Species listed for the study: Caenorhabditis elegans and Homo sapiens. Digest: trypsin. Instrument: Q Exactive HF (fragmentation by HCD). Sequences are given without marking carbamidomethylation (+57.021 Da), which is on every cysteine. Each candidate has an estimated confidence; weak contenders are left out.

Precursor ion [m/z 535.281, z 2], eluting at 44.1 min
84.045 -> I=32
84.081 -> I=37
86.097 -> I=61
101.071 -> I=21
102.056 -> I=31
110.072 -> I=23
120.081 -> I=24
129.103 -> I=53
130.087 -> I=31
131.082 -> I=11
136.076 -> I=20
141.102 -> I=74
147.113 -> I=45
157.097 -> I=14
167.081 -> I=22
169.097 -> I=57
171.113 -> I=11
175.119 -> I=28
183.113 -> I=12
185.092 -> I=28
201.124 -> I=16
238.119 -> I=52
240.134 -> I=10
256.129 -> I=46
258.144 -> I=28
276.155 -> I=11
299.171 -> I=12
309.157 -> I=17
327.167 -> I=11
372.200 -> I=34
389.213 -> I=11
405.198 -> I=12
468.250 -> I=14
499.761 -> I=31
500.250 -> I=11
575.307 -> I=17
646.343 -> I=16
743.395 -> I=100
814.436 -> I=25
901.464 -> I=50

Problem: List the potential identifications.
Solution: APSAPAGLEEK - almost certain, 99%

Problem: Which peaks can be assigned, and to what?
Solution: {"imm. E-H2O": 84.045, "imm. K-NH3": 84.081, "imm. L/I": 86.097, "imm. E": 102.056, "y1-H2O": 129.103, "y1-NH3": 130.087, "a2": 141.102, "y1": 147.113, "PS-CO internal": 157.097, "PS-H2O internal": 167.081, "b2": 169.097, "GL internal": 171.113, "PS internal": 185.092, "b3-H2O": 238.119, "APA internal": 240.134, "b3": 256.129, "y2-H2O": 258.144, "y2": 276.155, "a4": 299.171, "b4-H2O": 309.157, "b4": 327.167, "y7++": 372.200, "y3": 405.198, "y10++": 499.761, "y5": 575.307, "y6": 646.343, "y7": 743.395, "y8": 814.436, "y9": 901.464}

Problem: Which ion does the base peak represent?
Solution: Peak m/z 743.395 -> y7: the last 7 residues (PAGLEEK), charge 1+.

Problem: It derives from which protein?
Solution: Neuropeptide-like peptides nlp-40 (nlp-40, Q9N4D8, Caenorhabditis elegans), residues 18 to 28.